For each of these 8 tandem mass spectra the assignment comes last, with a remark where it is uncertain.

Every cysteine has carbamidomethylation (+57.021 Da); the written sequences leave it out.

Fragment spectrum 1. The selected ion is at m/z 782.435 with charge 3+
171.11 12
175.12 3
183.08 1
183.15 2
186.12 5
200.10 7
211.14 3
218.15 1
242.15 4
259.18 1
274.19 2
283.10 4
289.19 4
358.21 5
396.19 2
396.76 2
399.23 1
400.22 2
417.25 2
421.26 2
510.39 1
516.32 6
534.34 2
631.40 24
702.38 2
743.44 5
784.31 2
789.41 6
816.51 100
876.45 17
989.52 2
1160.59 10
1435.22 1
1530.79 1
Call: GLLGAASVGRGAGRPSVLWQ(+0.98)HVR
Probability correct: 0.55
Labelled peaks:
171.11 12 b2
175.12 3 y1
183.08 1 ?
183.15 2 ?
186.12 5 ?
200.10 7 ?
211.14 3 ?
218.15 1 ?
242.15 4 ?
259.18 1 ?
274.19 2 y2
283.10 4 ?
289.19 4 ?
358.21 5 ?
396.19 2 ?
396.76 2 ?
399.23 1 ?
400.22 2 ?
417.25 2 ?
421.26 2 ?
510.39 1 ?
516.32 6 ?
534.34 2 ?
631.40 24 ?
702.38 2 ?
743.44 5 ?
784.31 2 ?
789.41 6 ?
816.51 100 ?
876.45 17 ?
989.52 2 ?
1160.59 10 ?
1435.22 1 ?
1530.79 1 ?

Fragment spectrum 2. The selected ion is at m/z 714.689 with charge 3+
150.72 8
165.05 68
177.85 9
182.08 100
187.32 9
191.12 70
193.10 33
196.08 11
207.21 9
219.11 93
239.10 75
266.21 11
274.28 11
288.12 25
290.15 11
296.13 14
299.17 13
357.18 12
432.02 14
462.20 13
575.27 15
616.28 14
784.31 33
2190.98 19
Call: AFAGDIANQLATDAVQIFGGY
Probability correct: 0.90
Bonds covered: 7 of 20 | Protein match: Medium-chain specific acyl-CoA dehydrogenase, mitochondrial (Acadm, P45952) | Location: 359-379 | Order taken from the database: A1-F2, G4-D5, A7-F18
Labelled peaks:
150.72 8 ?
165.05 68 ?
177.85 9 ?
182.08 100 y1
187.32 9 ?
191.12 70 a2
193.10 33 ?
196.08 11 ?
207.21 9 ?
219.11 93 b2
239.10 75 y2
266.21 11 ?
274.28 11 ?
288.12 25 int(ATD)
290.15 11 b3
296.13 14 y3
299.17 13 int(IAN)
357.18 12 int(AGDI)
432.02 14 ?
462.20 13 b5
575.27 15 b6
616.28 14 ?
784.31 33 ?
2190.98 19 ?

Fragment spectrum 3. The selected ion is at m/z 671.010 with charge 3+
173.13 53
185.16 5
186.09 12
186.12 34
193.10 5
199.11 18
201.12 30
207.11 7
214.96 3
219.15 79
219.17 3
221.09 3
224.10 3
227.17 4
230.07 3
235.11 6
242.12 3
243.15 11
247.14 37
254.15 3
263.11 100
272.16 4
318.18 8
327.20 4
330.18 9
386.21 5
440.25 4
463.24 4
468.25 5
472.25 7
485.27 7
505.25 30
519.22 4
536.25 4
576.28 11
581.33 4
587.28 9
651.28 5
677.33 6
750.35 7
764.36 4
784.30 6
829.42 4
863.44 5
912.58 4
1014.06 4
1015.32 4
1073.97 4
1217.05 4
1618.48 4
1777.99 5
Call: SLANVILGGYGTTSTAGGKPM(+15.99)
Probability correct: 0.90
Bonds covered: 9 of 20 | Protein match: NAD(P) transhydrogenase, mitochondrial (Nnt, Q61941) | Location: 883-903 | Order taken from the database: S1-L2, I6-T13, G17-K19, P20-M21
Labelled peaks:
173.13 53 a2
185.16 5 ?
186.09 12 int(AN)
186.12 34 int(GK)
193.10 5 int(GY-CO)
199.11 18 y2-CH4SO
201.12 30 b2
207.11 7 ?
214.96 3 ?
219.15 79 ?
219.17 3 ?
221.09 3 int(GY)
224.10 3 ?
227.17 4 int(IL)
230.07 3 ?
235.11 6 ?
242.12 3 ?
243.15 11 int(GGK)
247.14 37 ?
254.15 3 b3-H2O
263.11 100 y2
272.16 4 b3
318.18 8 ?
327.20 4 y3-CH4SO
330.18 9 ?
386.21 5 b4
440.25 4 ?
463.24 4 ?
468.25 5 b5-NH3
472.25 7 ?
485.27 7 b5
505.25 30 y5
519.22 4 ?
536.25 4 ?
576.28 11 y6
581.33 4 b6-NH3
587.28 9 ?
651.28 5 ?
677.33 6 y7
750.35 7 ?
764.36 4 y8
784.30 6 ?
829.42 4 ?
863.44 5 ?
912.58 4 ?
1014.06 4 ?
1015.32 4 ?
1073.97 4 ?
1217.05 4 ?
1618.48 4 ?
1777.99 5 ?

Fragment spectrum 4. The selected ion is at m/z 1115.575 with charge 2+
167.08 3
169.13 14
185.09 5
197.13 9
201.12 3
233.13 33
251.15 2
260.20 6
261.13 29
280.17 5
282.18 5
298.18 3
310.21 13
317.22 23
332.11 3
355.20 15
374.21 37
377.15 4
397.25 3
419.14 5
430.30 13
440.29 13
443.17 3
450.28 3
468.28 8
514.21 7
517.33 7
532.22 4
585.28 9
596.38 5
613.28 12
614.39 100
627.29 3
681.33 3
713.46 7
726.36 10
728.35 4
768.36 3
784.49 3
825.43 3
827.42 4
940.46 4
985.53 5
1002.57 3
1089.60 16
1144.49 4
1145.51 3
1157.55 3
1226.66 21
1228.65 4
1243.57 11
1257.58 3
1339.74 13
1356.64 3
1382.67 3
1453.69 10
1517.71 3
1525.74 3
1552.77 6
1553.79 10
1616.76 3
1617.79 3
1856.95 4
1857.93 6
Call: M(+15.99)LISSEDVLHSW(+31.99)AVPSLGLK
Probability correct: 0.90
Bonds covered: 13 of 19 | Order taken from the database: M1-L2, S4-V8, L19-K20
Labelled peaks:
167.08 3 int(PS-H2O)
169.13 14 ?
185.09 5 int(PS)
197.13 9 b2-CH4SO
201.12 3 int(IS)
233.13 33 a2
251.15 2 int(LH)
260.20 6 y2
261.13 29 b2
280.17 5 int(PSL-H2O)
282.18 5 ?
298.18 3 int(PSL)
310.21 13 b3-CH4SO
317.22 23 y3
332.11 3 int(SED)
355.20 15 int(AVPS)
374.21 37 b3
377.15 4 int(SW(+31.99)A)
397.25 3 b4-CH4SO
419.14 5 int(SSED)
430.30 13 y4
440.29 13 ?
443.17 3 int(HSW(+31.99))
450.28 3 ?
468.28 8 int(PSLGL)
514.21 7 int(HSW(+31.99)A)
517.33 7 y5
532.22 4 ?
585.28 9 ?
596.38 5 y6-H2O
613.28 12 ?
614.39 100 y6
627.29 3 ?
681.33 3 ?
713.46 7 y7
726.36 10 ?
728.35 4 b7-CH4SO
768.36 3 ?
784.49 3 y8
825.43 3 ?
827.42 4 b8-CH4SO
940.46 4 ?
985.53 5 ?
1002.57 3 y9
1089.60 16 y10
1144.49 4 ?
1145.51 3 ?
1157.55 3 ?
1226.66 21 y11
1228.65 4 ?
1243.57 11 ?
1257.58 3 ?
1339.74 13 y12
1356.64 3 ?
1382.67 3 b12-CH4SO
1453.69 10 b13-CH4SO
1517.71 3 b13
1525.74 3 ?
1552.77 6 b14-CH4SO
1553.79 10 ?
1616.76 3 b14
1617.79 3 ?
1856.95 4 y17
1857.93 6 ?

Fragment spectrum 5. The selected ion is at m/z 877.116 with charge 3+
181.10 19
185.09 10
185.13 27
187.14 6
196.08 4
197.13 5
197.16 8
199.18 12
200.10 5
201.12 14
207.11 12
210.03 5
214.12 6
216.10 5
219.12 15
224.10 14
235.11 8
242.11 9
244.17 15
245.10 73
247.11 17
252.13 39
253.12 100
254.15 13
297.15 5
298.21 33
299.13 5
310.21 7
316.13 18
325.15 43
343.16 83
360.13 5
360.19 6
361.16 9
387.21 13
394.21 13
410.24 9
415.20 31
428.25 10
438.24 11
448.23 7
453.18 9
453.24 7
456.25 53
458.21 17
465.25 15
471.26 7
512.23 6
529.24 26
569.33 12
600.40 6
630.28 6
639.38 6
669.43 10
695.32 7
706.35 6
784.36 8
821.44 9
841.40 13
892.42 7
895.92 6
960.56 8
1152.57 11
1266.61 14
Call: APM(+15.99)VNPTLGAHEADFLKPSGTLISF
Probability correct: 0.80
Labelled peaks:
181.10 19 ?
185.09 10 ?
185.13 27 ?
187.14 6 ?
196.08 4 ?
197.13 5 ?
197.16 8 ?
199.18 12 ?
200.10 5 ?
201.12 14 ?
207.11 12 ?
210.03 5 ?
214.12 6 ?
216.10 5 ?
219.12 15 ?
224.10 14 ?
235.11 8 y2-H2O
242.11 9 ?
244.17 15 ?
245.10 73 ?
247.11 17 ?
252.13 39 b3-CH4SO
253.12 100 y2
254.15 13 ?
297.15 5 ?
298.21 33 ?
299.13 5 ?
310.21 7 ?
316.13 18 b3
325.15 43 ?
343.16 83 ?
360.13 5 ?
360.19 6 ?
361.16 9 ?
387.21 13 a4
394.21 13 ?
410.24 9 ?
415.20 31 b4
428.25 10 ?
438.24 11 ?
448.23 7 ?
453.18 9 ?
453.24 7 ?
456.25 53 ?
458.21 17 ?
465.25 15 b5-CH4SO
471.26 7 ?
512.23 6 ?
529.24 26 b5
569.33 12 ?
600.40 6 ?
630.28 6 ?
639.38 6 ?
669.43 10 ?
695.32 7 ?
706.35 6 ?
784.36 8 b15(2+)
821.44 9 y8
841.40 13 ?
892.42 7 ?
895.92 6 ?
960.56 8 ?
1152.57 11 ?
1266.61 14 ?

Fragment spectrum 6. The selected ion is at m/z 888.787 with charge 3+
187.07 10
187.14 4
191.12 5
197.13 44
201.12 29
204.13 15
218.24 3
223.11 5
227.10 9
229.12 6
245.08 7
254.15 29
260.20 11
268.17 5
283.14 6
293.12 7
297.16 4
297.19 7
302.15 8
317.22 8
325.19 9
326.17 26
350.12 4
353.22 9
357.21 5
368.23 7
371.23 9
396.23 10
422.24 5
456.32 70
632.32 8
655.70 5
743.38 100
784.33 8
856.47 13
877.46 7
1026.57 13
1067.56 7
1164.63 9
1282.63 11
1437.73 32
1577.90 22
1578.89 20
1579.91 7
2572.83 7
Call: VEKPVVEMDGDEMTRIIWQ(+0.98)FIK
Probability correct: 0.35
Close rivals: VEKPVVEMDGDEMTRIIWQFIK with an M+1 precursor (0.20)
Labelled peaks, assuming the first:
187.07 10 ?
187.14 4 ?
191.12 5 ?
197.13 44 ?
201.12 29 a2
204.13 15 y3(2+)
218.24 3 ?
223.11 5 ?
227.10 9 ?
229.12 6 b2
245.08 7 ?
254.15 29 ?
260.20 11 y2
268.17 5 b5-H2O(2+)
283.14 6 ?
293.12 7 ?
297.16 4 ?
297.19 7 ?
302.15 8 ?
317.22 8 ?
325.19 9 ?
326.17 26 ?
350.12 4 ?
353.22 9 ?
357.21 5 b3
368.23 7 ?
371.23 9 ?
396.23 10 ?
422.24 5 ?
456.32 70 ?
632.32 8 ?
655.70 5 ?
743.38 100 ?
784.33 8 ?
856.47 13 ?
877.46 7 ?
1026.57 13 ?
1067.56 7 ?
1164.63 9 ?
1282.63 11 ?
1437.73 32 ?
1577.90 22 ?
1578.89 20 ?
1579.91 7 ?
2572.83 7 ?

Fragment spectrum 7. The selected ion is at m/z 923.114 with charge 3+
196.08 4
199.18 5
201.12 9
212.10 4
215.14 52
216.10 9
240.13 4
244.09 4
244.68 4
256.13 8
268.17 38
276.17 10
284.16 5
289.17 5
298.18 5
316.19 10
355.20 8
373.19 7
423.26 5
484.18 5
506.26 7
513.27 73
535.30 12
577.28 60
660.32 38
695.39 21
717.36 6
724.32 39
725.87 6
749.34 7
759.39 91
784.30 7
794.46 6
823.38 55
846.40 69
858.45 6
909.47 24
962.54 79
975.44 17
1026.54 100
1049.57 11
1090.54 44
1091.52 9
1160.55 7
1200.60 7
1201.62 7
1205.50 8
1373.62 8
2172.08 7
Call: LGQHVVGM(+15.99)APLSVGSLDDEPGGETETR
Probability correct: 0.80
Labelled peaks:
196.08 4 ?
199.18 5 ?
201.12 9 ?
212.10 4 ?
215.14 52 ?
216.10 9 ?
240.13 4 ?
244.09 4 ?
244.68 4 ?
256.13 8 ?
268.17 38 ?
276.17 10 y2
284.16 5 ?
289.17 5 ?
298.18 5 ?
316.19 10 ?
355.20 8 ?
373.19 7 ?
423.26 5 ?
484.18 5 ?
506.26 7 y4
513.27 73 ?
535.30 12 b5
577.28 60 ?
660.32 38 ?
695.39 21 ?
717.36 6 ?
724.32 39 ?
725.87 6 ?
749.34 7 y7
759.39 91 ?
784.30 7 ?
794.46 6 ?
823.38 55 ?
846.40 69 y8
858.45 6 ?
909.47 24 b9
962.54 79 ?
975.44 17 y9
1026.54 100 ?
1049.57 11 ?
1090.54 44 ?
1091.52 9 ?
1160.55 7 ?
1200.60 7 ?
1201.62 7 ?
1205.50 8 y11
1373.62 8 ?
2172.08 7 ?

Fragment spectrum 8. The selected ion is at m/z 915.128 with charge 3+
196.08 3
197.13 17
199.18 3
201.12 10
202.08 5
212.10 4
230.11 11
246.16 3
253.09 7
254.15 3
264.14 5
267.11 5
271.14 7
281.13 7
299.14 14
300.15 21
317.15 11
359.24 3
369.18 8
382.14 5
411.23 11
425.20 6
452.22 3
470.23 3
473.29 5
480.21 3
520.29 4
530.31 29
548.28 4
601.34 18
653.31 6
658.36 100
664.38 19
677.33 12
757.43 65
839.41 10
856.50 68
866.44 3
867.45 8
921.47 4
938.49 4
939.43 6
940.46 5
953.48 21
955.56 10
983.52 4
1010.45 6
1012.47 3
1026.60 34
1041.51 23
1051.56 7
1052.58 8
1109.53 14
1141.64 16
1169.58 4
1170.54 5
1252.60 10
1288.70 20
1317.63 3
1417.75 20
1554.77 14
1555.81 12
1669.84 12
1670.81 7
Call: DAISTQYPVVDHEFDAVVVGAGGAGLR
Probability correct: 0.99
Bonds covered: 13 of 26 | Protein match: Succinate dehydrogenase [ubiquinone] flavoprotein subunit, mitochondrial (Sdha, Q8K2B3) | Location: 49-75 | Order taken from the database: D1-I3, S4-V10, D11-H12, G23-R27
Labelled peaks:
196.08 3 ?
197.13 17 int(PV)
199.18 3 ?
201.12 10 int(IS)
202.08 5 ?
212.10 4 int(TQ-H2O)
230.11 11 int(TQ)
246.16 3 ?
253.09 7 int(DH)
254.15 3 ?
264.14 5 ?
267.11 5 int(HE)
271.14 7 ?
281.13 7 ?
299.14 14 int(STQ-H2O)
300.15 21 b3
317.15 11 int(STQ)
359.24 3 ?
369.18 8 b4-H2O
382.14 5 int(DHE)
411.23 11 int(PVVD)
425.20 6 ?
452.22 3 ?
470.23 3 b5-H2O
473.29 5 y5
480.21 3 int(STQY)
520.29 4 ?
530.31 29 y6
548.28 4 int(PVVDH)
601.34 18 y7
653.31 6 ?
658.36 100 y8
664.38 19 ?
677.33 12 int(PVVDHE)
757.43 65 y9
839.41 10 ?
856.50 68 y10
866.44 3 ?
867.45 8 ?
921.47 4 ?
938.49 4 ?
939.43 6 ?
940.46 5 ?
953.48 21 ?
955.56 10 y11
983.52 4 ?
1010.45 6 ?
1012.47 3 ?
1026.60 34 y12
1041.51 23 ?
1051.56 7 ?
1052.58 8 ?
1109.53 14 ?
1141.64 16 y13
1169.58 4 ?
1170.54 5 ?
1252.60 10 ?
1288.70 20 y14
1317.63 3 ?
1417.75 20 y15
1554.77 14 ?
1555.81 12 ?
1669.84 12 y17
1670.81 7 ?

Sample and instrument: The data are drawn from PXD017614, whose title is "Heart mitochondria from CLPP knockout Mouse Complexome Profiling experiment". Sample species: Mus musculus. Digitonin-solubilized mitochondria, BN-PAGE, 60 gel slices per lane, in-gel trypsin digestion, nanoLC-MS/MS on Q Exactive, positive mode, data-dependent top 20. Digestion protease: trypsin. Data acquired on Q Exactive. Peaks come from MaxQuant's processed lists, in which most multiply charged fragments are given as 1+.